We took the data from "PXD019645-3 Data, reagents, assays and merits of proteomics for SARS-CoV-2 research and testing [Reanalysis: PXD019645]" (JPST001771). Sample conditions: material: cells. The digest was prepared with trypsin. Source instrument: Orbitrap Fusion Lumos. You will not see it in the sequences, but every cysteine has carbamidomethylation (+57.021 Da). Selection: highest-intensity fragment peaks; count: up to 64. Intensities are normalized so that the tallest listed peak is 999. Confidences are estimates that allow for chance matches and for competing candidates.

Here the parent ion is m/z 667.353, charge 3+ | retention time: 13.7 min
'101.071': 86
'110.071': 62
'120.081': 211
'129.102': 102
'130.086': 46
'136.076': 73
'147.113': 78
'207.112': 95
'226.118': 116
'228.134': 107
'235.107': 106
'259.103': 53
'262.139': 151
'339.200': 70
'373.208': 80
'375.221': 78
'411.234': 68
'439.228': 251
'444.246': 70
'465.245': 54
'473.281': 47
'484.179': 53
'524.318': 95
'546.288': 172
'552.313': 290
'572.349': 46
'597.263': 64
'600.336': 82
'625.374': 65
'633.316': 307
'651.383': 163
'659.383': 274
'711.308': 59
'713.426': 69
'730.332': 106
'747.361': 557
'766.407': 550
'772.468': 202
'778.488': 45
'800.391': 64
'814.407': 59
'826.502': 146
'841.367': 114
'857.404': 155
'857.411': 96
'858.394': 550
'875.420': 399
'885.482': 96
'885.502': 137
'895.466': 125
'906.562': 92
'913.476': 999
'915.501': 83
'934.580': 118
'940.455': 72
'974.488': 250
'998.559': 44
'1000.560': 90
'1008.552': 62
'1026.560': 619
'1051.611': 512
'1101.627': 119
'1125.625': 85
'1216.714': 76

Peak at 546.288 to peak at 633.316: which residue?
The distance between the peaks is 87.028, which fits the residue mass of serine (S), 87.032.

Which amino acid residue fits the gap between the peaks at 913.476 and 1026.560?
With a residue mass of 113.084, leucine or isoleucine (L/I) matches the gap of 113.084.

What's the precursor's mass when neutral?
1999.037 Da, from (m/z − 1.00728) × 3.

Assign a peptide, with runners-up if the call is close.
TSLHIVDFLVQNSGNLDK
Confidence: 0.99
Next best: none close

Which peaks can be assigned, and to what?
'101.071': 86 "immonium Q"
'110.071': 62 "immonium H"
'120.081': 211 "immonium F"
'129.102': 102 "y1-H2O"
'130.086': 46 "y1-NH3"
'136.076': 73 "unassigned"
'147.113': 78 "y1"
'207.112': 95 "unassigned"
'226.118': 116 "unassigned"
'228.134': 107 "int VQ"
'235.107': 106 "unassigned"
'259.103': 53 "int NSG"
'262.139': 151 "y2"
'339.200': 70 "unassigned"
'373.208': 80 "unassigned"
'375.221': 78 "y3"
'411.234': 68 "a4"
'439.228': 251 "b4"
'444.246': 70 "unassigned"
'465.245': 54 "int HIVD"
'473.281': 47 "unassigned"
'484.179': 53 "unassigned"
'524.318': 95 "a5"
'546.288': 172 "y5"
'552.313': 290 "b5"
'572.349': 46 "unassigned"
'597.263': 64 "unassigned"
'600.336': 82 "unassigned"
'625.374': 65 "unassigned"
'633.316': 307 "y6"
'651.383': 163 "b6"
'659.383': 274 "unassigned"
'711.308': 59 "unassigned"
'713.426': 69 "unassigned"
'730.332': 106 "y7-NH3"
'747.361': 557 "y7"
'766.407': 550 "b7"
'772.468': 202 "unassigned"
'778.488': 45 "unassigned"
'800.391': 64 "unassigned"
'814.407': 59 "unassigned"
'826.502': 146 "unassigned"
'841.367': 114 "unassigned"
'857.404': 155 "unassigned"
'857.411': 96 "y8-H2O"
'858.394': 550 "y8-NH3"
'875.420': 399 "y8"
'885.482': 96 "a8"
'885.502': 137 "unassigned"
'895.466': 125 "b8-H2O"
'906.562': 92 "unassigned"
'913.476': 999 "b8"
'915.501': 83 "unassigned"
'934.580': 118 "unassigned"
'940.455': 72 "unassigned"
'974.488': 250 "y9"
'998.559': 44 "a9"
'1000.560': 90 "unassigned"
'1008.552': 62 "b9-H2O"
'1026.560': 619 "b9"
'1051.611': 512 "unassigned"
'1101.627': 119 "unassigned"
'1125.625': 85 "b10"
'1216.714': 76 "unassigned"

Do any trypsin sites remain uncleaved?
No, none.

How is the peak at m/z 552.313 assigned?
At m/z 552.313 the ion is b5, which denotes the first 5 residues (TSLHI), charge 1+.

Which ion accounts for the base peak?
m/z 913.476 is b8: the first 8 residues (TSLHIVDF), charge 1+.

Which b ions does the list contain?
b4, b5, b6, b7, b8, b9 and b10.